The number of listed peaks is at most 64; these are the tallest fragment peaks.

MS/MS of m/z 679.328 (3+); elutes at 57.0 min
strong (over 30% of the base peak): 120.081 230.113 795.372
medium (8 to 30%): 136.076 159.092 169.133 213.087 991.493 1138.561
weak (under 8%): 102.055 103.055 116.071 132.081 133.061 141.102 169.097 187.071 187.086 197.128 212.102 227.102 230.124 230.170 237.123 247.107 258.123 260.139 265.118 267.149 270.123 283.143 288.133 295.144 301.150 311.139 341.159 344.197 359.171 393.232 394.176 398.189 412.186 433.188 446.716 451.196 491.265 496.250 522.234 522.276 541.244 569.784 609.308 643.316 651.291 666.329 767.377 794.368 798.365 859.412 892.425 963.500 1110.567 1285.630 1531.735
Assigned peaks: 133.061 y_1 +N; 230.113 y_2 +P; 301.150 y_3 +A; 393.232 b_1 +(+229.16)-Y; 522.276 b_2 +E; 609.308 b_3 +S; 666.329 b_4 +G; 795.372 b_5 +E; 892.425 b_6 +P; 991.493 b_7 +V; 1138.561 b_8 +F; 1285.630 b_9 +F; 212.102 y_2-H2O; 213.087 y_2-NH3; 1531.735 b_11-H2O; 767.377 a_5; 963.500 a_7; 1110.567 a_8; 141.102 AP-CO internal; 169.097 AP internal; 169.133 PV-CO internal; 187.071 GE internal; 197.128 PV internal; 227.102 EP internal; 237.123 YT-CO internal; 247.107 YT-H2O internal; 258.123 WA internal; 260.139 TW-CO internal; 265.118 YT internal; 267.149 FF-CO internal; 270.123 TW-H2O internal; 283.143 FY-CO internal; 288.133 TW internal; 295.144 FF internal; 311.139 FY internal; 341.159 TWA-H2O internal; 344.197 PVF internal; 359.171 TWA internal; 394.176 FYT-H2O internal; 412.186 FYT internal; 433.188 YTW-H2O internal; 451.196 YTW internal; 491.265 PVFF internal; 522.234 YTWA internal; 102.055 immonium E; 120.081 immonium F; 136.076 immonium Y; 159.092 immonium W; 230.170 cleaved tag
Possible identities:
1. (+229.16)-YESGEPVFFYTWAPN	0.99
Modified residues: a TMT 6/10/11-plex tag on the N-terminus | Formula: C96[13C]4H131N18[15N]O27 | Monoisotopic mass: 2034.9566 Da | Explained intensity: 91% | Bond coverage: 12 of 14 | Protein match: Glycine betaine/L-proline ABC transporter substrate-binding protein ProX (proX, A0A6P1ZF96) | Neutral mass: 2034.962 Da | Specificity: one end was not made by the enzyme | Stretches of unproven order: Y10-W12

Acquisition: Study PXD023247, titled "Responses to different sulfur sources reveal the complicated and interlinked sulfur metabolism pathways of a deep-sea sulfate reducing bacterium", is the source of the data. Species of origin: Oceanidesulfovibrio marinus. The proteins were cleaved with trypsin. MS2 spectra: HCD, acquired on Q Exactive Plus.